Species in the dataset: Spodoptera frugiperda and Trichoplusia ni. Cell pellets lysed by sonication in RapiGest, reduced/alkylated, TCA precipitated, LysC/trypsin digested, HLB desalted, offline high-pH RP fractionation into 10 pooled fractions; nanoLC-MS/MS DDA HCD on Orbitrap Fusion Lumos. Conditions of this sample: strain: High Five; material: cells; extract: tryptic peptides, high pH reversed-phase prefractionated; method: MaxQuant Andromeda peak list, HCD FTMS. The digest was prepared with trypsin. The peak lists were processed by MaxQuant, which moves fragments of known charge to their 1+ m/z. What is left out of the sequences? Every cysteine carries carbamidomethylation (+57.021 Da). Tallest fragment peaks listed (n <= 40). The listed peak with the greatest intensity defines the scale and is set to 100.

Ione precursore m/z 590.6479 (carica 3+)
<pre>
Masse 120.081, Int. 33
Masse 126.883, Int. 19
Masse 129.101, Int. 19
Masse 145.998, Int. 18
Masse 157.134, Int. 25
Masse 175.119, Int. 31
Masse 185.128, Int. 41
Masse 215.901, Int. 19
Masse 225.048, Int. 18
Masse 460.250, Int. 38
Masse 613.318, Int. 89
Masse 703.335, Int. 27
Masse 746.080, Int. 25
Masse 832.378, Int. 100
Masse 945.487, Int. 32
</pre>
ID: ALVEEAIVIENEGIDR (90%)
Mods: none | Formula: C76H128N20O28 | Calculated monoisotopic mass: 1768.9207 Da | Error: +0.7 ppm | Intensity explained: 66% | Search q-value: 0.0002 | Species: Trichoplusia ni
What each peak is: 157.134 a2; 175.119 y1; 185.128 b2; 460.250 y4; 613.318 b6; 703.335 y6; 832.378 y7